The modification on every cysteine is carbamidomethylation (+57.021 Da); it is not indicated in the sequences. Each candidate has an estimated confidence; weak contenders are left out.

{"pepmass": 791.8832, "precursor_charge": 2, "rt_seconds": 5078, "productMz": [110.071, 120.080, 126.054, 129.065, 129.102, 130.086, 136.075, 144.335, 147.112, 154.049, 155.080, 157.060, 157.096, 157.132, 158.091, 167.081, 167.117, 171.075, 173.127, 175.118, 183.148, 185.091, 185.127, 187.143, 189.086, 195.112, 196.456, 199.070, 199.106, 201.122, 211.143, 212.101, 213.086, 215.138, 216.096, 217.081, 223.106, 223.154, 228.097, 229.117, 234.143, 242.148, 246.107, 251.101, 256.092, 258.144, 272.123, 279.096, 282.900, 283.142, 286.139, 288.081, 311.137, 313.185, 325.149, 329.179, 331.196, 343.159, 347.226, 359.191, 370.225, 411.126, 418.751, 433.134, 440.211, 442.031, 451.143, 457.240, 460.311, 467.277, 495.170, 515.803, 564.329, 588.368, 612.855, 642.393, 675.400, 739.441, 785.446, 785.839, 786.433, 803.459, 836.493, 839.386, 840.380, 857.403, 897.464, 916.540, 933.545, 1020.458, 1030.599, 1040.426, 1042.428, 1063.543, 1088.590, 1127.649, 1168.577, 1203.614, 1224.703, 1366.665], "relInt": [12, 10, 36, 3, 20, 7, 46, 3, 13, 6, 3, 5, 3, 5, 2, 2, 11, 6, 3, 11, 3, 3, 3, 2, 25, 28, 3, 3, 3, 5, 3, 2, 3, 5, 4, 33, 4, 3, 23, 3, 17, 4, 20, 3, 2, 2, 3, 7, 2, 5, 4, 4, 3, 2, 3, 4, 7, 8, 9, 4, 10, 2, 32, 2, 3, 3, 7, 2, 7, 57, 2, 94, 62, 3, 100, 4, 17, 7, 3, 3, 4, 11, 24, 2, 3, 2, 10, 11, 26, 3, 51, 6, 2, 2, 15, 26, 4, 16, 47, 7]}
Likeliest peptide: SEYDGDLQSQLLSK (99%)
Mods: none | Chemical formula: C67H107N17O27 | Calculated mass: 1581.7522 Da | Share of listed intensity explained: 25% | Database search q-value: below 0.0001 | Species: Sparus aurata
Peak identities: 147.112: y1+ +K, 234.143: y2+ +S, 347.226: y3+ +L, 460.311: y4+ +L, 588.368: y5+ +Q, 675.400: y6+ +S, 803.459: y7+ +Q, 916.540: y8+ +L, 1088.590: y10+ +GD, 1203.614: y11+ +D, 1366.665: y12+ +Y, 217.081: b2+ +SE, 495.170: b4+ +YD, 129.102: y1-H2O+, 130.086: y1-NH3+, 785.446: y7-H2O+, 786.433: y7-NH3+, 199.070: b2-H2O+, 189.086: a2+, 286.139: int(GDL), 288.081: int(DGD), 329.179: int(LQS), 451.143: int(YDGD), 457.240: int(LQSQ), 136.075: immonium Y
Probably co-isolated: SSAIPPPPPPPSALVR [z=2] - 175.118: y1+, 246.107: b3+, 359.191: b4+, 642.393: y6+, 739.441: y7+, 836.493: y8+, 933.545: y9+, 1030.599: y10+, 1127.649: y11+, 1224.703: y12+

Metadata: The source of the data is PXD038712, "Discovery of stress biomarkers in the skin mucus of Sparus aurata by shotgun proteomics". The analysed material came from Sparus aurata. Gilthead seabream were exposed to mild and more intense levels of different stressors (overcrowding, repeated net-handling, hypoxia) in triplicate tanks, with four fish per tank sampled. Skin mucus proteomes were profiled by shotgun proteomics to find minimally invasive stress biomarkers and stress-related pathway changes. Conditions of this sample: material: skin mucus; treatment: hypoxia. The proteins were cleaved with trypsin. Instrument | Q Exactive.